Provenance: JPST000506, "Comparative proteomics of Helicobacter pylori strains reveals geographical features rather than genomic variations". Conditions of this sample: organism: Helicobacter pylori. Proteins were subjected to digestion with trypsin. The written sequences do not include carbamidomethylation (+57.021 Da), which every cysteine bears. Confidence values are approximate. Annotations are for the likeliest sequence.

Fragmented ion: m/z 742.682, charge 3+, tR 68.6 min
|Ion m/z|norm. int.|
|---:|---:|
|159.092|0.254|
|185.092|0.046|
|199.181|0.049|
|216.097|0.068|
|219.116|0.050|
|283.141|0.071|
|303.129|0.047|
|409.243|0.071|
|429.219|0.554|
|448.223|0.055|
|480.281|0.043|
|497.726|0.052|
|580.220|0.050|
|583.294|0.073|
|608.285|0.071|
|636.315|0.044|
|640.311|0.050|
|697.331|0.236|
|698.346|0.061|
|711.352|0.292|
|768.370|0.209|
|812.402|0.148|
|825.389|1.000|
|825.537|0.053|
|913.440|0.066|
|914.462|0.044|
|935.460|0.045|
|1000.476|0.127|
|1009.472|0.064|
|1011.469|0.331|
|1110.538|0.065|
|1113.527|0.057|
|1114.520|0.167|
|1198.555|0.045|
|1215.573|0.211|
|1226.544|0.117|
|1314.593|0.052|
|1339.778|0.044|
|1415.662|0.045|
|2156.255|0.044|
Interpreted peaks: 409.24 is y3 +YVK, 480.28 is y4 +A, 640.31 is y5 +C, 697.33 is y6 +G, 768.37 is y7 +A, 825.39 is y8 +G, 1011.47 is y9 +W, 429.22 is b4, 583.29 is b6 +PG, 711.35 is b7 +Q, 812.40 is b8 +T, 913.44 is b9 +T, 1000.48 is b10 +S, 1114.52 is b11 +N, 1215.57 is b12 +T, 608.29 is b12(2+), 497.73 is y9-NH3(2+), 448.22 is b9-H2O(2+), 216.10 is int TN, 283.14 is int PGQ, 303.13 is int TSN, 159.09 is imm W
Hits: {"RGTNPGQTTSNTWGAGCAYVK": "almost certain"}
Formula: C93H144N30O32S
Calculated mass: 2225.0284 Da
Cleavages seen: 14 of 20
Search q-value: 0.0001